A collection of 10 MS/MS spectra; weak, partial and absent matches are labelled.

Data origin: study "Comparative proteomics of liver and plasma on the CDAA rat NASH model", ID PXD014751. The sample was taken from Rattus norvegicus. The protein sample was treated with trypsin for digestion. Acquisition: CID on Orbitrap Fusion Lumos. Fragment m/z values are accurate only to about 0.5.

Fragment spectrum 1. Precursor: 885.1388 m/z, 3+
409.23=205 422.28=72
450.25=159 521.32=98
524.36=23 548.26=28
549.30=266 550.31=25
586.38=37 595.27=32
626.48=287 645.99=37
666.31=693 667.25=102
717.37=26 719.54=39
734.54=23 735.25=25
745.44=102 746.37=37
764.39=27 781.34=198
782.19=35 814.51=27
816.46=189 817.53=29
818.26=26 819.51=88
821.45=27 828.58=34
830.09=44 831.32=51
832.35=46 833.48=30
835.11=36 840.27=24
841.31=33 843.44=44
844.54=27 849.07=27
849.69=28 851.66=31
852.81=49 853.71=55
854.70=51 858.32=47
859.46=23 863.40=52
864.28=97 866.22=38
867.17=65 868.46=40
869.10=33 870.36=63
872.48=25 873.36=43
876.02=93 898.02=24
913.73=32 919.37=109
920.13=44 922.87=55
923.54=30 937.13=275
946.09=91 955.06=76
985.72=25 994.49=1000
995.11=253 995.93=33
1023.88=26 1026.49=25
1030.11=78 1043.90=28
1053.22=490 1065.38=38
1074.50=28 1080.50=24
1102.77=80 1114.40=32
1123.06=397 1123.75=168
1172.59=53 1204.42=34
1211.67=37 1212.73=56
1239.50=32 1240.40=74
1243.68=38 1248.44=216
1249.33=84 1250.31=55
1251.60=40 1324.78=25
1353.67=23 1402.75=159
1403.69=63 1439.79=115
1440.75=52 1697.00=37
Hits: {"(tmt)-GYVPVAPIC(cam)TDK(tmt)IN(deam)AADYAR": 0.99}
PTMs: a TMT 6/10/11-plex tag on the N-terminus, carbamidomethylation on C9, a TMT 6/10/11-plex tag on K12 and deamidation on N14 | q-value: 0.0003
Assignments:
| m/z | ion |
|---|---|
| 409.23 | y3 |
| 524.36 | y4 |
| 595.27 | y5 |
| 666.31 | y6 |
| 781.34 | y7 |
| 1251.60 | y9 |
| 626.48 | y9^2 |
| 734.54 | y11^2 |
| 814.51 | y12^2 |
| 919.37 | y14^2 |
| 955.06 | y15^2 |
| 1053.22 | y17^2 |
| 1102.77 | y18^2 |
| 450.25 | b2 |
| 549.30 | b3 |
| 745.44 | b5 |
| 816.46 | b6 |
| 1402.75 | b11 |
| 937.13 | b13^2 |
| 994.49 | b14^2 |
| 1030.11 | b15^2 |
| 1123.06 | b17^2 |
| 946.09 | y15-18^2 |
| 422.28 | a2 |
| 521.32 | a3 |
| 550.31 | b3 13C |
| 667.25 | y6 13C |
| 746.37 | b5 13C |
| 782.19 | y7 13C |
| 817.53 | b6 13C |
| 1403.69 | b11 13C |

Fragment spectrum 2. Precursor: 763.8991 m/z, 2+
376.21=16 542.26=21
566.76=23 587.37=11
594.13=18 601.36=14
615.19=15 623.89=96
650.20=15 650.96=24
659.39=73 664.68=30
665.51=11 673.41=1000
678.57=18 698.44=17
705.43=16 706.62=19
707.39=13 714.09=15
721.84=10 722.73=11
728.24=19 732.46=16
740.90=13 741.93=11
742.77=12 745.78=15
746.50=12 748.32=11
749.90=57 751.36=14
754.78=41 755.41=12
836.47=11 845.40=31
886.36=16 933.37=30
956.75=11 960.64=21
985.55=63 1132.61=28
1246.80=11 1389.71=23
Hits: {"(tmt)-VLESDLVM(ox)NVY": 0.85, "another sequence or form": 0.15}
PTMs: a TMT 6/10/11-plex tag on the N-terminus and oxidation on M8 | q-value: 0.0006 | Protein's organism: Rattus norvegicus
Assignments:
| m/z | ion |
|---|---|
| 542.26 | y4 |
| 985.55 | b7 |
| 1132.61 | b8 |
| 623.89 | b9^2 |
| 754.78 | precursor-18^2 |

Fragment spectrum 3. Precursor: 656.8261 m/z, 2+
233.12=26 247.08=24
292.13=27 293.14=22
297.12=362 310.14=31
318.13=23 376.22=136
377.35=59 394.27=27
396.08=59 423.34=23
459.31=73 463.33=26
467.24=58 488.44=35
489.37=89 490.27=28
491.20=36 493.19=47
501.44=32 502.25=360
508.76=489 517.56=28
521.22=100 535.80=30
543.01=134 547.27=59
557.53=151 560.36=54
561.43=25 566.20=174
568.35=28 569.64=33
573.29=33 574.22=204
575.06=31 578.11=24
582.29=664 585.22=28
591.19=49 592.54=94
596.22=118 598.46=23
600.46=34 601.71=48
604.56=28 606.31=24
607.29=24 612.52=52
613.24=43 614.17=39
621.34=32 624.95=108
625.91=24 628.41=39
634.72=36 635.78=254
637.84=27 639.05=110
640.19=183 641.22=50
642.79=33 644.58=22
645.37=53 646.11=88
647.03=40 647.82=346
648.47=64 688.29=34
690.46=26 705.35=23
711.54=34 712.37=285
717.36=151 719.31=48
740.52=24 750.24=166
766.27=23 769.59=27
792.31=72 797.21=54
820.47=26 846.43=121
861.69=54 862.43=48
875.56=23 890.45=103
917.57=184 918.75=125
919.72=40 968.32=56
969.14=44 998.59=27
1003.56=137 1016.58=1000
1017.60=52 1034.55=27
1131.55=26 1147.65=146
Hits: {"(tmt)-GSFPVEAVMM(ox)": 0.75, "(tmt)-GSFPVEAVM(ox)M": 0.20}
Same sequence; the site is what is uncertain.
Protein's organism: Rattus norvegicus
Assignments, assuming the first:
| m/z | ion |
|---|---|
| 297.12 | y2 |
| 396.08 | y3 |
| 467.24 | y4 |
| 596.22 | y5 |
| 792.31 | y7 |
| 521.22 | b3 |
| 717.36 | b5 |
| 846.43 | b6 |
| 917.57 | b7 |
| 1016.58 | b8 |
| 1147.65 | b9 |
| 998.59 | b8-18 |
| 647.82 | precursor-18^2 |
| 918.75 | b7 13C |
| 1017.60 | b8 13C |

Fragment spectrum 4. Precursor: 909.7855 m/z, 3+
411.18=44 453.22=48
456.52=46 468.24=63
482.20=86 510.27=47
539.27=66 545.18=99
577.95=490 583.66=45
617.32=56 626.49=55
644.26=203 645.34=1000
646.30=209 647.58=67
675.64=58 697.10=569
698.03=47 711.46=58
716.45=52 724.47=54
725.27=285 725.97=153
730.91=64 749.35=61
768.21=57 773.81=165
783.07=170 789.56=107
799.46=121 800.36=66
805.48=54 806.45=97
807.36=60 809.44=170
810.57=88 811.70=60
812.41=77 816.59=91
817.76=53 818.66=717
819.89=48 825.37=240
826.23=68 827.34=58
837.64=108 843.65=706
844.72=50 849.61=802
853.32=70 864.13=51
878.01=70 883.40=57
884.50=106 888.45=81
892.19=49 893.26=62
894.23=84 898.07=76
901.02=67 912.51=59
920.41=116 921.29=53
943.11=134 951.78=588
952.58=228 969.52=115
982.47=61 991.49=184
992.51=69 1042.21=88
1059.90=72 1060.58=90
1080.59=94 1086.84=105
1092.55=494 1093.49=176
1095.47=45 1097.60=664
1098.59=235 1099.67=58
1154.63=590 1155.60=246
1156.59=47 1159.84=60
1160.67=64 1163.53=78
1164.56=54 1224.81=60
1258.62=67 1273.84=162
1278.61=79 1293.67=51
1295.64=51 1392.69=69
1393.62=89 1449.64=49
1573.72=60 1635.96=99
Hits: {"(tmt)-LGGGMPGLGQGPPTDAPAVDTAEQVY": 0.90}
PTMs: a TMT 6/10/11-plex tag on the N-terminus | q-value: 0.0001 | Protein's organism: Rattus norvegicus
Assignments:
| m/z | ion |
|---|---|
| 825.37 | y7 |
| 1092.55 | y10 |
| 1163.53 | y11 |
| 1278.61 | y12 |
| 1573.72 | y15 |
| 645.34 | b5 |
| 799.46 | b7 |
| 912.51 | b8 |
| 969.52 | b9 |
| 1097.60 | b10 |
| 1154.63 | b11 |
| 577.95 | b11^2 |
| 725.27 | b14^2 |
| 783.07 | b15^2 |
| 1635.96 | b16 |
| 818.66 | b16^2 |
| 951.78 | b19^2 |
| 1273.84 | b25^2 |
| 724.47 | b6-18 |
| 1080.59 | b10-17 |
| 809.44 | b16-18^2 |
| 943.11 | b19-18^2 |
| 1086.84 | b22-18^2 |
| 884.50 | a8 |
| 646.30 | b5 13C |
| 800.36 | b7 13C |
| 826.23 | y7 13C |
| 1093.49 | y10 13C |
| 1098.59 | b10 13C |
| 1155.60 | b11 13C |
| 1164.56 | y11 13C |

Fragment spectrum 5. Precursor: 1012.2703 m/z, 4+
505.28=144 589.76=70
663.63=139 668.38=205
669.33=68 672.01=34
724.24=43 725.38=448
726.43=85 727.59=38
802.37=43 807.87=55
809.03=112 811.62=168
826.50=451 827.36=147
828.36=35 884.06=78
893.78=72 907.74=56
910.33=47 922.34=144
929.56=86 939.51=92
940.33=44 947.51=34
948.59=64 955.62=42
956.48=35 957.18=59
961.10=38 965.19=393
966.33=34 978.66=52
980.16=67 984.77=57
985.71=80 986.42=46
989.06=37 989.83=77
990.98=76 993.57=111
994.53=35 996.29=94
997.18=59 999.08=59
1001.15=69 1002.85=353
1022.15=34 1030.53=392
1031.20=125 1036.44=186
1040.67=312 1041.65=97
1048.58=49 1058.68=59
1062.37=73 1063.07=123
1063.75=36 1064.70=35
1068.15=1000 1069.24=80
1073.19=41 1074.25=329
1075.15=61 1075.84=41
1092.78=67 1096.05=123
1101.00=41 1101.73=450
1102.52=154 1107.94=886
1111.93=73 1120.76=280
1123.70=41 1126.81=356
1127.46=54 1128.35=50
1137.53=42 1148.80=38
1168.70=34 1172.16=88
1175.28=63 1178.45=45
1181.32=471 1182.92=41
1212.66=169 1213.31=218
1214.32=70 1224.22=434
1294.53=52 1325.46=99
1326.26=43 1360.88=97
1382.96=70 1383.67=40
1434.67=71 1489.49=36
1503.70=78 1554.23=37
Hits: {"(tmt)-LEHDVNIQFPDK(tmt)DDGNQPQDQITITGYEK(tmt) as its M+1 isotope": 0.35, "(tmt)-LEHDVNIQFPDK(tmt)DDGN(deam)QPQDQITITGYEK(tmt)": 0.25, "(tmt)-LEHDVNIQFPDK(tmt)DDGNQPQ(deam)DQITITGYEK(tmt)": 0.10, "(tmt)-LEHDVNIQFPDK(tmt)DDGNQPQDQ(deam)ITITGYEK(tmt)": 0.05, "another sequence or form": 0.25}
Assignments, assuming the first:
| m/z | ion |
|---|---|
| 505.28 | y2 |
| 668.38 | y3 |
| 725.38 | y4 |
| 826.50 | y5 |
| 939.51 | y6 |
| 1040.67 | y7 |
| 811.62 | y12^2 |
| 961.10 | y15^2 |
| 1360.88 | y20^2 |
| 663.63 | b9^2 |
| 1063.07 | b14^2 |
| 1212.66 | b17^2 |
| 809.03 | b17^3 |
| 1325.46 | b19^2 |
| 922.34 | b20^3 |
| 965.19 | b21^3 |
| 1002.85 | b22^3 |
| 1036.44 | b23^3 |
| 1074.25 | b24^3 |
| 1126.81 | b26^3 |
| 1181.32 | b27^3 |
| 1224.22 | b28^3 |
| 1107.94 | y25^3 or b25^3 |
| 669.33 | y3 13C |
| 726.43 | y4 13C |
| 827.36 | y5 13C |
| 940.33 | y6 13C |
| 1041.65 | y7 13C |

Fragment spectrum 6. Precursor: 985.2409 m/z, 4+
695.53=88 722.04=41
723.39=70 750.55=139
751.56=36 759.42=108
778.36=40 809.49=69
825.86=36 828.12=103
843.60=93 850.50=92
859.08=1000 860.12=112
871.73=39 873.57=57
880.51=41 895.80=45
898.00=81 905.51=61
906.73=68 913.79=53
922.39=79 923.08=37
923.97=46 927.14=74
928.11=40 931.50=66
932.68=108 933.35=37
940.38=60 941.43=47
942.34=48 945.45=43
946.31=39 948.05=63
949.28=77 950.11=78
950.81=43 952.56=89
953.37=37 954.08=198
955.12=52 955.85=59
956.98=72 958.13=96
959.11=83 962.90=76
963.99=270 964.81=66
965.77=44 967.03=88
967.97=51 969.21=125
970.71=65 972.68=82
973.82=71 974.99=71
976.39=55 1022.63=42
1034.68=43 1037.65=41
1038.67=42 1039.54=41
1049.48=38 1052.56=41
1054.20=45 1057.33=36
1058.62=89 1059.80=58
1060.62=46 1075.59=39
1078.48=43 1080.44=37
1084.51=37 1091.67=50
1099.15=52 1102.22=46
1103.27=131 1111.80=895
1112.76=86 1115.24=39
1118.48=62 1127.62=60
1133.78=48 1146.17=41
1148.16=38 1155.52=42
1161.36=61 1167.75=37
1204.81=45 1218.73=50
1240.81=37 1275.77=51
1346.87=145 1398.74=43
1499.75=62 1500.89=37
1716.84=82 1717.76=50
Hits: {"(tmt)-ATEATSDWLNANNVPATPVAWPSQEGQNPSLSSIR": 0.90}
PTMs: a TMT 6/10/11-plex tag on the N-terminus | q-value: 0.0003 | Protein's organism: Rattus norvegicus
Assignments:
| m/z | ion |
|---|---|
| 759.42 | y7 |
| 873.57 | y8 |
| 1058.62 | y10 |
| 1499.75 | y14 |
| 750.55 | y14^2 |
| 843.60 | y15^2 |
| 1111.80 | y21^2 |
| 905.51 | b7 |
| 695.53 | b11^2 |
| 1716.84 | b14 |
| 859.08 | b14^2 |
| 1059.80 | y10 13C |
| 1500.89 | y14 13C |
| 1717.76 | b14 13C |

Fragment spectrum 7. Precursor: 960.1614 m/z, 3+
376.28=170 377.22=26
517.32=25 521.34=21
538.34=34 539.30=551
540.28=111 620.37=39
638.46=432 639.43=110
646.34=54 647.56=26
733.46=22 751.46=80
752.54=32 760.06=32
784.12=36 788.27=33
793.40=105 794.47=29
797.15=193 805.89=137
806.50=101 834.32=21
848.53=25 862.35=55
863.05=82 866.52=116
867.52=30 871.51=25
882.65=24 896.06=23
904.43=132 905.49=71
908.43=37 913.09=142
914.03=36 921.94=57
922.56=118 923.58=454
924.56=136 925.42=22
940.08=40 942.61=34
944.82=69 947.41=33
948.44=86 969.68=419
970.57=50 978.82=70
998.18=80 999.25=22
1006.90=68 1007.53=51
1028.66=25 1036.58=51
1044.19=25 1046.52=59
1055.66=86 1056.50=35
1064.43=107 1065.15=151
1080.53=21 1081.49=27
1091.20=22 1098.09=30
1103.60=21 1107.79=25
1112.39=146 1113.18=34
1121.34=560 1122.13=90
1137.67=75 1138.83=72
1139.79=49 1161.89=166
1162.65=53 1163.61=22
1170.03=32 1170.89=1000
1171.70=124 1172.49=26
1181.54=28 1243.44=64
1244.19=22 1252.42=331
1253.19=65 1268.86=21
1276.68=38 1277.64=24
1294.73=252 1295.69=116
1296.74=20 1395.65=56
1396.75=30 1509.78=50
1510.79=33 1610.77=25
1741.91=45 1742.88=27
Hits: {"(tmt)-SVTEFN(deam)GDTITNTMTLGDIVYK(tmt)": 0.95}
PTMs: a TMT 6/10/11-plex tag on the N-terminus, deamidation on N6 and a TMT 6/10/11-plex tag on K22 | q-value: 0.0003 | Protein's organism: Rattus norvegicus
Assignments:
| m/z | ion |
|---|---|
| 376.28 | y1 |
| 539.30 | y2 |
| 638.46 | y3 |
| 751.46 | y4 |
| 866.52 | y5 |
| 923.58 | y6 |
| 1036.58 | y7 |
| 1137.67 | y8 |
| 1268.86 | y9 |
| 517.32 | b3 |
| 646.34 | b4 |
| 793.40 | b5 |
| 908.43 | b6 |
| 1080.53 | b8 |
| 1181.54 | b9 |
| 1294.73 | b10 |
| 1395.65 | b11 |
| 1509.78 | b12 |
| 1610.77 | b13 |
| 805.89 | b13^2 |
| 1741.91 | b14 |
| 871.51 | b14^2 |
| 921.94 | b15^2 |
| 1064.43 | b18^2 |
| 1121.34 | b19^2 |
| 1170.89 | b20^2 |
| 1252.42 | b21^2 |
| 521.34 | y2-18 |
| 620.37 | y3-18 |
| 848.53 | y5-18 |
| 948.44 | b7-17 |
| 1276.68 | b10-18 |
| 797.15 | b13-18^2 |
| 913.09 | b15-18^2 |
| 969.68 | b16-18^2 |
| 998.18 | b17-18^2 |
| 1055.66 | b18-18^2 |
| 377.22 | y1 13C |
| 540.28 | y2 13C |
| 639.43 | y3 13C |
| 752.54 | y4 13C |
| 794.47 | b5 13C |
| 867.52 | y5 13C |
| 924.56 | y6 13C |
| 1295.69 | b10 13C |
| 1396.75 | b11 13C |
| 1510.79 | b12 13C |
| 1742.88 | b14 13C |

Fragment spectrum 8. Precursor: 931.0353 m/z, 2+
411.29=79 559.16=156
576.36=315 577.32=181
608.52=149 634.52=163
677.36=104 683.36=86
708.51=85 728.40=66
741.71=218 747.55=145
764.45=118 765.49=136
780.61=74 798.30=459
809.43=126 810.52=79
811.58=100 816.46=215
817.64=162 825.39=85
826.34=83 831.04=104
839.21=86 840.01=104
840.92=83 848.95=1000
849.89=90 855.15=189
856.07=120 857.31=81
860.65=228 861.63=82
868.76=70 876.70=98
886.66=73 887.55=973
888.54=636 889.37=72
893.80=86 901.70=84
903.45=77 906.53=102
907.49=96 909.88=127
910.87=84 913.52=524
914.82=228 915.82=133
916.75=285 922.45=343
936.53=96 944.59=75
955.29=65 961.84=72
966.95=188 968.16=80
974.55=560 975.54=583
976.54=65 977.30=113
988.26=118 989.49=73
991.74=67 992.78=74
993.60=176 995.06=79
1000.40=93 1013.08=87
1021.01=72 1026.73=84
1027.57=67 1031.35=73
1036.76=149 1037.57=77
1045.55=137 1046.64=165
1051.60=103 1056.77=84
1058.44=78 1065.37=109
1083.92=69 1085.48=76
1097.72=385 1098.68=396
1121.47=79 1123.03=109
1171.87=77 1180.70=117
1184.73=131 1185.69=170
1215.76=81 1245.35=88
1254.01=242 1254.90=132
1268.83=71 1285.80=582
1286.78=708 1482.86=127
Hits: {"(tmt)-LMITGAAPISTPVLTF": 0.70, "another sequence or form": 0.30}
Assignments:
| m/z | ion |
|---|---|
| 576.36 | y5 |
| 677.36 | y6 |
| 764.45 | y7 |
| 974.55 | y9 |
| 1045.55 | y10 |
| 816.46 | b6 |
| 887.55 | b7 |
| 1097.72 | b9 |
| 1184.73 | b10 |
| 1285.80 | b11 |
| 728.40 | b5-17 |
| 922.45 | precursor-18^2 |
| 888.54 | b7 13C |

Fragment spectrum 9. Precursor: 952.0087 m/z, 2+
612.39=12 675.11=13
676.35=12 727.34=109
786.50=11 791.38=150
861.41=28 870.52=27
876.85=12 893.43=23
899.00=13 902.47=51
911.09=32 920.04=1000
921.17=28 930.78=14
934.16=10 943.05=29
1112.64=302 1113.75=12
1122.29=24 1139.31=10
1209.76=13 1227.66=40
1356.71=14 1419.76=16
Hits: {"(tmt)-AM(ox)VEN(deam)GGLVTSNPLRV": 0.90}
PTMs: a TMT 6/10/11-plex tag on the N-terminus, oxidation on M2 and deamidation on N5 | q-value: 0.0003 | Protein's organism: Rattus norvegicus
Assignments:
| m/z | ion |
|---|---|
| 786.50 | y7 |
| 1112.64 | y11 |
| 1227.66 | y12 |
| 791.38 | b5 |
| 1419.76 | b12 |
| 893.43 | b15^2 |
| 943.05 | precursor-18^2 |
| 1113.75 | y11 13C |

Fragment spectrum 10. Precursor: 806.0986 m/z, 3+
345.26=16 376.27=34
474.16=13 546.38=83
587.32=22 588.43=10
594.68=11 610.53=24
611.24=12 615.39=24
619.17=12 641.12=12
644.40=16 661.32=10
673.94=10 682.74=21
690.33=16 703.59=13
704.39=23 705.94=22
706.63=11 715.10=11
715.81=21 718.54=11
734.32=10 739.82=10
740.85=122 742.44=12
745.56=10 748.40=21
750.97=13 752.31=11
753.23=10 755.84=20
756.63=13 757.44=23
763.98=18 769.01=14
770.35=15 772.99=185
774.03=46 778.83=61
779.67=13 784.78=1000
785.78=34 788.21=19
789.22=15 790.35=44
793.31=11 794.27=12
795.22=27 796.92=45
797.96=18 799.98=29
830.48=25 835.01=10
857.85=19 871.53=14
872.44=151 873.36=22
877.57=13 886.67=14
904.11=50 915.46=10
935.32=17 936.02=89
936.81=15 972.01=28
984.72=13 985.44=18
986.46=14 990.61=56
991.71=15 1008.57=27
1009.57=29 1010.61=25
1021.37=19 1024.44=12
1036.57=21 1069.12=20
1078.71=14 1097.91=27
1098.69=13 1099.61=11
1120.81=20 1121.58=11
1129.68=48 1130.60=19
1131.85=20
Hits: {"(tmt)-DELGLN(deam)K(tmt)YM(ox)ESDGIK(tmt)": 0.99}
PTMs: a TMT 6/10/11-plex tag on the N-terminus, deamidation on N6, a TMT 6/10/11-plex tag on K7, oxidation on M9 and a TMT 6/10/11-plex tag on K15 | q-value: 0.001 | Protein's organism: Rattus norvegicus
Assignments:
| m/z | ion |
|---|---|
| 376.27 | y1 |
| 546.38 | y3 |
| 748.40 | y5 |
| 772.99 | y9^2 |
| 830.48 | y10^2 |
| 972.01 | y13^2 |
| 1036.57 | y14^2 |
| 587.32 | b3 |
| 757.44 | b5 |
| 872.44 | b6 |
| 615.39 | b7^2 |
| 936.02 | b12^2 |
| 588.43 | b3 13C |
| 873.36 | b6 13C |